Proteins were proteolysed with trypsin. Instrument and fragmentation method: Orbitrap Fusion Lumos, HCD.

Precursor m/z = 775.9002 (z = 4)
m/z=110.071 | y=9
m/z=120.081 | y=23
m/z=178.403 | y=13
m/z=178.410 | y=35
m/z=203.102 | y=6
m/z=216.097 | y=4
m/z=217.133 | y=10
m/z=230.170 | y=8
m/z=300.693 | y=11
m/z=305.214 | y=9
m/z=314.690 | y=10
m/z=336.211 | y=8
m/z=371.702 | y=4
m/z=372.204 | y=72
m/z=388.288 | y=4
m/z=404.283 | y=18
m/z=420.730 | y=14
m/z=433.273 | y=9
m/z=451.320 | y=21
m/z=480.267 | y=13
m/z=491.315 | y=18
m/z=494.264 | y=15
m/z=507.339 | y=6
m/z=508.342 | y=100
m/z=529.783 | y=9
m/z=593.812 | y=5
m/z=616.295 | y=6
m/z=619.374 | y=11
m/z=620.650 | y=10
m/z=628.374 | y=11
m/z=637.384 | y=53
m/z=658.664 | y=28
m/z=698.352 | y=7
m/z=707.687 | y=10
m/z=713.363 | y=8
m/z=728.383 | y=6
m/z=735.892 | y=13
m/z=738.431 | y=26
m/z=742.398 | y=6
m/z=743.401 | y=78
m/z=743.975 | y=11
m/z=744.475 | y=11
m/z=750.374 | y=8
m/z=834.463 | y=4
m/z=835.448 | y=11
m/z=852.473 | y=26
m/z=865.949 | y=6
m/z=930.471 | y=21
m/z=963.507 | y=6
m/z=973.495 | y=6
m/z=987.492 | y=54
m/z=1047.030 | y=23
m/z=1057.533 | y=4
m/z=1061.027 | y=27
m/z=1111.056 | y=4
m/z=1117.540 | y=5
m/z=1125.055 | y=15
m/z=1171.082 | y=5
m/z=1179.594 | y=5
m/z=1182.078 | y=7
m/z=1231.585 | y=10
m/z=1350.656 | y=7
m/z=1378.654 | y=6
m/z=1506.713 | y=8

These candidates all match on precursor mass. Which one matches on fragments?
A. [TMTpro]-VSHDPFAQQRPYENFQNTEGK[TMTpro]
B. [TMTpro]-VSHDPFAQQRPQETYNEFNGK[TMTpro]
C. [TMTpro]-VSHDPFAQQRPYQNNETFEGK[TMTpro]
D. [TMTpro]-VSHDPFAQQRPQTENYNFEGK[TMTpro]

Candidate A, [TMTpro]-VSHDPFAQQRPYENFQNTEGK[TMTpro].

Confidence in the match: 99%
Fragment matches: y1 (451.320), y2 (508.342), y3 (637.384), y4 (738.431), y5 (852.473), y15^2+ (1057.533), y17^2+ (1179.594), b1 (404.283), b2 (491.315), b3 (628.374), b3^2+ (314.690), b4 (743.401), b4^2+ (372.204), b5^2+ (420.730), b6^2+ (494.264), b7^2+ (529.783), b8^2+ (593.812), b10^2+ (735.892), b12^2+ (865.949), b13^2+ (930.471), b13^3+ (620.650), b14^2+ (987.492), b14^3+ (658.664), b15^2+ (1061.027), b15^3+ (707.687), b16^2+ (1125.055), b16^3+ (750.374), b17^2+ (1182.078), y3-H2O (619.374), y5-H2O (834.463), y5-NH3 (835.448), y6-NH3 (963.507), y17-NH3^2+ (1171.082), int(NT) (216.097), int(PFAQQR) (728.383), imm(H) (110.071), imm(F) (120.081), tag ion (305.214)